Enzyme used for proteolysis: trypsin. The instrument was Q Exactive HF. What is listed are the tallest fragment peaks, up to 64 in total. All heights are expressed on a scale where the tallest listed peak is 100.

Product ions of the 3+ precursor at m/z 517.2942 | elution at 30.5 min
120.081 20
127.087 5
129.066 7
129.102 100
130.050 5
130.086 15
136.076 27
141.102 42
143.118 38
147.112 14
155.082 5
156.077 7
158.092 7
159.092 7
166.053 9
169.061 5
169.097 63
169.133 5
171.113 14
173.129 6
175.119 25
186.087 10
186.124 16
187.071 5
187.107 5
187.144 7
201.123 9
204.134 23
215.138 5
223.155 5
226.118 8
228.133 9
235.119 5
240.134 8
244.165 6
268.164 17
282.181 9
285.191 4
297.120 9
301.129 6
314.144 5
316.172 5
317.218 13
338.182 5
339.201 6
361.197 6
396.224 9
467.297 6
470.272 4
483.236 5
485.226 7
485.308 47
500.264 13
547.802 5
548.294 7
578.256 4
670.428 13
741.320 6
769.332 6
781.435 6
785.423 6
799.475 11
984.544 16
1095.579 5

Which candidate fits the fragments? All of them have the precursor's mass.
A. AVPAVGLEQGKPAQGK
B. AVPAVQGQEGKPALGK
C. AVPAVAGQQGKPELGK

B = AVPAVQGQEGKPALGK.

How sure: near certain
Assignments:
  147.112 y1
  204.134 y2
  317.218 y3
  485.308 y5
  670.428 y7
  799.475 y8
  984.544 y10
  171.113 b2
  268.164 b3
  339.201 b4
  129.102 y1-H2O
  130.086 y1-NH3
  186.124 y2-H2O
  187.107 y2-NH3
  1095.579 y11-NH3
  547.802 y11-H2O^2
  548.294 y11-NH3^2
  143.118 a2
  282.181 internal PAL
  314.144 internal QGQ
  396.224 internal PAVQ